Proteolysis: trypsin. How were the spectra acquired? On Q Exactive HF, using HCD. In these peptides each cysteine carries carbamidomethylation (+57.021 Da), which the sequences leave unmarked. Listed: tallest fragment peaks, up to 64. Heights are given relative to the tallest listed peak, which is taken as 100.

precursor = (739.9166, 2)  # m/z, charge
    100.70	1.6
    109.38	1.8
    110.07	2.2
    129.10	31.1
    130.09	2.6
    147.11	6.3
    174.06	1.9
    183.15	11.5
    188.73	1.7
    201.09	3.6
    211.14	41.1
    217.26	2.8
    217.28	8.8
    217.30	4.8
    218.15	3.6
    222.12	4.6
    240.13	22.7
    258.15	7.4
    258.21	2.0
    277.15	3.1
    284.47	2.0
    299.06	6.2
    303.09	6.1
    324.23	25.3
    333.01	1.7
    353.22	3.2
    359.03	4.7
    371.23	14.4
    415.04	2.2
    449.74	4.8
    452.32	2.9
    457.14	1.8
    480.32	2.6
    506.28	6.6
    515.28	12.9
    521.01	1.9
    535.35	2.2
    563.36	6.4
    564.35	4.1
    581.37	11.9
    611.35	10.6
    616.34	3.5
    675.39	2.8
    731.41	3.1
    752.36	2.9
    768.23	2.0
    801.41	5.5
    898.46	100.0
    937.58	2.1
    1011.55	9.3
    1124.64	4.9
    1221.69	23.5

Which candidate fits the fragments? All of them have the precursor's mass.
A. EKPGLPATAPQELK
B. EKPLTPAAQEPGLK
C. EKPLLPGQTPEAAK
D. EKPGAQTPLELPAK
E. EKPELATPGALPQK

Final answer: C, EKPLLPGQTPEAAK.

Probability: 0.99
Peak annotations: y(1)-H2O 129.10; y(1)-NH3 130.09; y(1) 147.11; int. PL-CO 183.15; int. EA 201.09; int. PL 211.14; y(2) 218.15; b(2)-H2O 240.13; b(2) 258.15; int. PLL 324.23; y(9)++ 449.74; int. KPLL 452.32; y(10)++ 506.28; y(5) 515.28; b(5)-H2O 563.36; b(5) 581.37; y(12)++ 611.35; y(6) 616.34; y(13)++ 675.39; p-NH3++ 731.41; y(8) 801.41; y(9) 898.46; y(10) 1011.55; y(11) 1124.64; y(12) 1221.69